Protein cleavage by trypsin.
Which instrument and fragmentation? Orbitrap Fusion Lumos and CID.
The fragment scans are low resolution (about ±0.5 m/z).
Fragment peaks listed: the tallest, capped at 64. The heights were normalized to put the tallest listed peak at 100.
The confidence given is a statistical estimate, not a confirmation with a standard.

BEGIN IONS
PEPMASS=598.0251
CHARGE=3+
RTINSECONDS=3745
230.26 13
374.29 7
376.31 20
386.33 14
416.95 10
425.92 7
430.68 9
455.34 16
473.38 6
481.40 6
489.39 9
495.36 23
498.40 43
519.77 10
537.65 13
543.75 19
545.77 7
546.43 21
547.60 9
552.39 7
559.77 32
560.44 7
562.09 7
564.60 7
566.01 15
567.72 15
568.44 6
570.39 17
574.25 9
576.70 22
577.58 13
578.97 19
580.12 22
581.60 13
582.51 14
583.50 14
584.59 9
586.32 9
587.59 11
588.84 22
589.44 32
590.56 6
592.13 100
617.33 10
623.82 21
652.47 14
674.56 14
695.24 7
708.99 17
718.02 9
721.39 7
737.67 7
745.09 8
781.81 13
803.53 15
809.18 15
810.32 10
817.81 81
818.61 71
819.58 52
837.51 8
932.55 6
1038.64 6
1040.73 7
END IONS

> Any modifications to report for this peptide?
Yes, as follows: a TMT 6/10/11-plex tag on the N-terminus, a TMT 6/10/11-plex tag on K1, carbamidomethylation on C2 and a TMT 6/10/11-plex tag on K9.

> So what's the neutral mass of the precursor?
1791.053 Da; that is (m/z − 1.00728) times 3.

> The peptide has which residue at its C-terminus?
K (lysine).

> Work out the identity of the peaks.
376.31 = y1, 489.39 = y2, 546.43 = y3, 674.56 = y4, 803.53 = y5, 932.55 = y6, 587.59 = b1, 374.29 = b2^2+, 495.36 = b4^2+, 559.77 = b5^2+, 623.82 = b6^2+, 652.47 = b7^2+, 708.99 = b8^2+, 592.13 = parent-18^3+, 547.60 = y3 isotope

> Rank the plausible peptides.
{"(+229.16)-K(+229.16)C(+57.02)LEEQGLK(+229.16)": "99%"}

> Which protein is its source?
CTP synthase 1 (CTPS1, P17812), residues 490 to 498.

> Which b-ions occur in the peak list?
b1, b2, b4, b5, b6, b7 and b8.

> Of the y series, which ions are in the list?
y1, y2, y3, y4, y5 and y6.